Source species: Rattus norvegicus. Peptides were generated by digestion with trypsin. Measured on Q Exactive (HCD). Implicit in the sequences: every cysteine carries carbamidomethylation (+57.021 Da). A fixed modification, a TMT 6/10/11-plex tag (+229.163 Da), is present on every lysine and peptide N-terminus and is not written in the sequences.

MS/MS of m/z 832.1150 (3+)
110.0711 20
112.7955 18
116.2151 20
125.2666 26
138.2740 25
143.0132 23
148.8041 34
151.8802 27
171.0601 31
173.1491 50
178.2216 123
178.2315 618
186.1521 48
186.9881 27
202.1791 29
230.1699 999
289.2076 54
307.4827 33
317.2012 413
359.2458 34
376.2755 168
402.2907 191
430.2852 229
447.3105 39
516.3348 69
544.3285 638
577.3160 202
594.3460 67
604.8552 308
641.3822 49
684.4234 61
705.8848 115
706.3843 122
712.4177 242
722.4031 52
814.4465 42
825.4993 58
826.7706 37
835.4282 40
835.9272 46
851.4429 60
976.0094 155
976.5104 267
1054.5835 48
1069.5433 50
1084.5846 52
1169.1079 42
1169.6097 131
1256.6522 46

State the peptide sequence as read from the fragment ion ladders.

Precursor m/z = 832.1150, charge = 3+, neutral mass = 2493.323 Da.

y ladder, starting at 19.018 for water plus a proton, read from the C-terminus:
y1 376.2755: +357.2577 = K(+229.16)
y? 594.3460: +218.0705 = a mass that would fit A + M(+15.99), or M + S
y? 722.4031: +128.0571 = Q
y? 851.4429: +129.0398 = E
Going from the last y ion to the whole peptide (MH+): 1642.89 = a gap, left open

b series from the N-terminal end, starting value H+ (1.007):
b1 317.2012: +316.1939 = S with the terminal +229.16
b2 430.2852: +113.0840 = L/I
b3 544.3285: +114.0433 = N
b4 641.3822: +97.0537 = P
b5 712.4177: +71.0355 = A
b6 825.4993: +113.0816 = L/I
b? 1084.5846: +259.0853 = a mass that would fit C(+57.02) + V, or M + Q

The complement of y 851.4429 lies 559.31 from b 1084.5846: a gap, left open

From these steps alone: SLNPAL<259.0853><559.31>EQ<218.0705>K. Any L could be I.

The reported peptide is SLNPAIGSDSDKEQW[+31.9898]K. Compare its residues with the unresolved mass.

259.0853 = GSD (calculated 259.080)
559.31 = SDK[+229.1629] (calculated 559.317)
218.0705 = W[+31.9898] (calculated 218.069)
Total: 2493.332 Da calculated, 2493.323 Da from the precursor.

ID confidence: probable, 90%
Peaks accounted for: 376.2755 -> y1 | 594.3460 -> y2 | 722.4031 -> y3 | 851.4429 -> y4 | 604.8552 -> y5^2 | 705.8848 -> y7^2 | 835.4282 -> y10^2 | 976.0094 -> y13^2 | 317.2012 -> b1 | 430.2852 -> b2 | 544.3285 -> b3 | 641.3822 -> b4 | 712.4177 -> b5 | 825.4993 -> b6 | 1084.5846 -> b9 | 359.2458 -> y1-NH3 | 577.3160 -> y2-NH3 | 289.2076 -> a1 | 402.2907 -> a2 | 516.3348 -> a3 | 684.4234 -> a5 | 230.1699 -> intact tag | 706.3843 -> y7^2 isotope | 835.9272 -> y10^2 isotope | 976.5104 -> y13^2 isotope